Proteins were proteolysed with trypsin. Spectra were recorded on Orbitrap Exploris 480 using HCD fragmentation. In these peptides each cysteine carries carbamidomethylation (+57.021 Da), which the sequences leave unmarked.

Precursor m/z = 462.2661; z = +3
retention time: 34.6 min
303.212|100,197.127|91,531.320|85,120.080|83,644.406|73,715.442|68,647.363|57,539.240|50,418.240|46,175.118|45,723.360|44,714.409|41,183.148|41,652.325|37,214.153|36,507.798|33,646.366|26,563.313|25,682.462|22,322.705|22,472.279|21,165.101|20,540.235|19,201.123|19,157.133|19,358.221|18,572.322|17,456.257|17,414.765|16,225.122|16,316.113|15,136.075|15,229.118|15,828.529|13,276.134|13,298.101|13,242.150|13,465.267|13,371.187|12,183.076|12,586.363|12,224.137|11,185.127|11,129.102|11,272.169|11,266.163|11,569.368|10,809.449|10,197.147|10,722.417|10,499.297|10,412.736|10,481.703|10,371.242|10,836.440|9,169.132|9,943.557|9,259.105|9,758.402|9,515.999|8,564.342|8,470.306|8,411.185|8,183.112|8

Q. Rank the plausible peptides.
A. QLEADLAIIDKR, 0.99

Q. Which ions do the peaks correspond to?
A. 175.12 is y_1, 303.21 is y_2, 418.24 is y_3, 531.32 is y_4, 266.16 is y_4^2, 644.41 is y_5, 322.71 is y_5^2, 715.44 is y_6, 358.22 is y_6^2, 828.53 is y_7, 414.77 is y_7^2, 943.56 is y_8, 472.28 is y_8^2, 507.80 is y_9^2, 572.32 is y_10^2, 242.15 is b_2, 371.19 is b_3, 563.31 is y_10-18^2, 224.14 is b_2-18, 225.12 is b_2-17, 539.24 is b_5-18, 540.24 is b_5-17, 652.33 is b_6-18, 723.36 is b_7-18, 836.44 is b_8-18, 214.15 is a_2, 456.26 is p-18^3, 157.13 is int(LA-28), 185.13 is int(LA), 201.12 is int(DL-28), 229.12 is int(DL), 298.10 is int(EAD-18), 316.11 is int(EAD)

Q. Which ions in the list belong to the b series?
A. b2 and b3.